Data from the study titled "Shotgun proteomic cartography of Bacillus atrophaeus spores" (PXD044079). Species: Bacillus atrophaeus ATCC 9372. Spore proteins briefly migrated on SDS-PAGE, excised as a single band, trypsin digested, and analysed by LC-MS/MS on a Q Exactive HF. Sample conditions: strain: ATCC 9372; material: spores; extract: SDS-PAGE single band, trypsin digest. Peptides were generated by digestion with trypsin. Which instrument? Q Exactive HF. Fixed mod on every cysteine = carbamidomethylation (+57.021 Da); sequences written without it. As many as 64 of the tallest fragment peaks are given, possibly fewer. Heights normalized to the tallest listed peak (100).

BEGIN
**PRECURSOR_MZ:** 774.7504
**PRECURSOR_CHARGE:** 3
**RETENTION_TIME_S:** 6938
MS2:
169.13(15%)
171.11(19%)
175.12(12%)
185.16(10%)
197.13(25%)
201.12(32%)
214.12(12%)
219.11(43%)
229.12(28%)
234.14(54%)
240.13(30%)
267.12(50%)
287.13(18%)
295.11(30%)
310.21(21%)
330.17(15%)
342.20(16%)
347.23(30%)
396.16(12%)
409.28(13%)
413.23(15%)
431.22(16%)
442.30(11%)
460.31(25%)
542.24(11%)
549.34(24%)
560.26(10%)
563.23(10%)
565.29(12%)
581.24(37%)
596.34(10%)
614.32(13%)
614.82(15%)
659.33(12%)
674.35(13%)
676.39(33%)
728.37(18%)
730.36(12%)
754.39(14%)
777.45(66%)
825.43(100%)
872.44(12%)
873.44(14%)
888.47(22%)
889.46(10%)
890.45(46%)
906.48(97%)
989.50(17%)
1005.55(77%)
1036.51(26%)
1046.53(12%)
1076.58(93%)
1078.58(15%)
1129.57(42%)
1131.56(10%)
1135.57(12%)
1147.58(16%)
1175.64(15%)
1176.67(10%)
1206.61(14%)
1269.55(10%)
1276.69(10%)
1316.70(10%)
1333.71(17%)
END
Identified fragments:
* 169.13 = int(PV-CO)
* 171.11 = int(VA)
* 197.13 = int(PV)
* 201.12 = int(TV)
* 229.12 = int(VE)
* 234.14 = y2
* 267.12 = a2
* 287.13 = int(TGQ)
* 295.11 = b2
* 310.21 = int(PVL)
* 330.17 = int(VET)
* 347.23 = y3
* 396.16 = b3
* 409.28 = int(PVLV)
* 431.22 = int(TSEL)
* 442.30 = y4-H2O
* 460.31 = y4
* 563.23 = b5-H2O
* 581.24 = b5
* 676.39 = y6
* 872.44 = b8-H2O
* 888.47 = y8-H2O
* 889.46 = y8-NH3
* 890.45 = b8
* 906.48 = y8
* 989.50 = b9
* 1005.55 = y9
* 1046.53 = b10
* 1076.58 = y10
* 1129.57 = b11-H2O
* 1147.58 = b11
* 1175.64 = y11
* 1276.69 = y12
* 1316.70 = y13-NH3
* 1333.71 = y13
Peptide call: YMTGQPVLVGTVAVETSELISK
Conf.: 99%
Other possibilities: none
Mods: none
Formula: C103H172N24O34S
Monoisotopic mass: 2321.2188 Da
Precursor mass error: +4.5 ppm
Matched intensity: 63%
Backbone bonds with an ion: 14 of 21
Protein: Protein translocase subunit SecA (secA, A0ABM5M1H7)
Protein's organism: Bacillus atrophaeus
Neutral mass: 2321.229 Da
Stretches of unproven order: Y1-M2, G4-Q5, P6-L8, E15-T16, S17-E18, S21-K22